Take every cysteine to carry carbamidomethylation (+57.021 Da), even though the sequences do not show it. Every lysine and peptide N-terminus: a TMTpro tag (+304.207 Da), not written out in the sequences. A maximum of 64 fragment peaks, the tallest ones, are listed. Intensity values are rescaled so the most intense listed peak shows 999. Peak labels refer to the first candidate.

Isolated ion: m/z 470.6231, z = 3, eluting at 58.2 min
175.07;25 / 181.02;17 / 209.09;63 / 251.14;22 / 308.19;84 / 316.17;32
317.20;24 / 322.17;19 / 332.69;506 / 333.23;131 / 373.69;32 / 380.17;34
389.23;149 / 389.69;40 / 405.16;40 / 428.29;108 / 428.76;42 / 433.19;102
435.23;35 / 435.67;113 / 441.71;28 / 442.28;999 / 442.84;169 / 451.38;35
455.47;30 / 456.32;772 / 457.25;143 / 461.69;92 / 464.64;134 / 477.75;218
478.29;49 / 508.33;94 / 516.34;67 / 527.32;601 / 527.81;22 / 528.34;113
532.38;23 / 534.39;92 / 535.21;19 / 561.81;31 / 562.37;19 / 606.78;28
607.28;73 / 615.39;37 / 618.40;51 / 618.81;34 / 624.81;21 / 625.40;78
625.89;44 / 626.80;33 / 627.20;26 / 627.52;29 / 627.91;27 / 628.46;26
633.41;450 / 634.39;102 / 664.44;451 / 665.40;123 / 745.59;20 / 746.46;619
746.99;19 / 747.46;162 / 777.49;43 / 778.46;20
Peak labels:
| m/z | ion |
|---|---|
| 175.07 | y(1) |
| 456.32 | y(4) |
| 527.32 | y(5) |
| 664.44 | y(6) |
| 332.69 | y(6)²⁺ |
| 777.49 | y(7) |
| 389.23 | y(7)²⁺ |
| 534.39 | b(3) |
| 633.41 | b(4) |
| 746.46 | b(5) |
| 442.28 | b(6)²⁺ |
| 477.75 | b(7)²⁺ |
| 561.81 | b(9)²⁺ |
| 618.40 | b(10)²⁺ |
| 615.39 | b(4)-H2O |
| 433.19 | b(2) or b(6)-H2O²⁺ |
| 464.64 | prec-H2O³⁺ |
| 457.25 | y(4)+i |
| 535.21 | b(3)+i |
| 634.39 | b(4)+i |
| 665.40 | y(6)+i |
| 778.46 | y(7)+i |
Best candidate: GATVLHAPALR
Conf.: 0.99
Alternatives: none found
Modifications: only the fixed ones | Share of listed intensity explained: 72% | Cleavages seen: 7 of 10 | Protein match: Uroporphyrinogen-III synthase / response regulator (KY5_3114c, A0A291Q926) | Protein positions: 41-51 | Organism: Streptomyces formicae | Precursor neutral mass: 1408.847 Da

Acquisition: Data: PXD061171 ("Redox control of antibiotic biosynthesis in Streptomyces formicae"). The sample analysed here came from Streptomyces formicae. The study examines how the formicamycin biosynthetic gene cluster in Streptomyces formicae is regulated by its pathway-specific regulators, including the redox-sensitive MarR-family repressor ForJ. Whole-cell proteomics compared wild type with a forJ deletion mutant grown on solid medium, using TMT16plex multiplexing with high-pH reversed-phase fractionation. The sample: material: whole-cell biomass; medium: SFM agar; time: 5 days growth. The digest was prepared with trypsin. Spectra from Orbitrap Eclipse, fragmentation method CID. Fragment m/z values are accurate only to about 0.5.